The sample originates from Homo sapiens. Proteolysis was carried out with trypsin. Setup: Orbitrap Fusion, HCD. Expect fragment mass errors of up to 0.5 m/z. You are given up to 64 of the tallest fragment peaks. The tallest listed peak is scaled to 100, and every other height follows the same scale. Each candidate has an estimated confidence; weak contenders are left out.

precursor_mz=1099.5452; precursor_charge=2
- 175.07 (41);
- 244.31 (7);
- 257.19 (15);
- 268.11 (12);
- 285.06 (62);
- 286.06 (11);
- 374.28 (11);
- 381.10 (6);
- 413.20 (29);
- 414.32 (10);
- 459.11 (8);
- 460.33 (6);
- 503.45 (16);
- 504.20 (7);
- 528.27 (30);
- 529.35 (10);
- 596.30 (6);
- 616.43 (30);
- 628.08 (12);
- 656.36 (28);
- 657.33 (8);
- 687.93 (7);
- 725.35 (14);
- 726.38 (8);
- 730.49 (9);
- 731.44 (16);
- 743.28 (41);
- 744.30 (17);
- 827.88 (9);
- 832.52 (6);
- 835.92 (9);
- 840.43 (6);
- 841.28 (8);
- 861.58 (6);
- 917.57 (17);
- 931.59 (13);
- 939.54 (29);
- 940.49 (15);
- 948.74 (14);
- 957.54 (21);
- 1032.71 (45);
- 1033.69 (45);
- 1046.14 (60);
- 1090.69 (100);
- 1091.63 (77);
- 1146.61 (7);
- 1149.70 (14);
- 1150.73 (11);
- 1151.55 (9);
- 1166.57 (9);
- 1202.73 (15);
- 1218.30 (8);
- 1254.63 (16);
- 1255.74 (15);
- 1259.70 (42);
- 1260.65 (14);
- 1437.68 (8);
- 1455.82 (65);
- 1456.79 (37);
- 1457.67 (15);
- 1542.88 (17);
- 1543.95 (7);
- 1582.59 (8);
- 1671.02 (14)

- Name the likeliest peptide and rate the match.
  FHQDQSPVGGLTAEDIEKAR
Conf.: confident

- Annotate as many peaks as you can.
  175.07 y1, 374.28 y3, 503.45 y4, 616.43 y5, 731.44 y6, 931.59 y8, 1032.71 y9, 1202.73 y11, 1259.70 y12, 1455.82 y14, 1542.88 y15, 1671.02 y16, 835.92 y16 2+, 957.54 y18 2+, 285.06 b2, 413.20 b3, 528.27 b4, 656.36 b5, 743.28 b6, 840.43 b7, 939.54 b8, 1166.57 b11, 1437.68 y14-H2O, 948.74 y18-H2O 2+, 268.11 b2-NH3, 725.35 b6-H2O, 257.19 a2, 1090.69 precursor-H2O 2+, 414.32 b3 isotope, 529.35 b4 isotope, 657.33 b5 isotope, 744.30 b6 isotope, 940.49 b8 isotope, 1260.65 y12 isotope, 1456.79 y14 isotope, 1543.95 y15 isotope

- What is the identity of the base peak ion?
  The ion at m/z 1090.69 is precursor-H2O 2+, corresponding to the whole peptide after loss of water.

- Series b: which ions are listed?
  b2, b3, b4, b5, b6, b7, b8 and b11.

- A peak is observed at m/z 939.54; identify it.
  The ion observed at m/z 939.54 is b8. It represents the first 8 residues (FHQDQSPV), charge 1+.

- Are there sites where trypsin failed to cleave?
  Number missed: 1, directly after K18.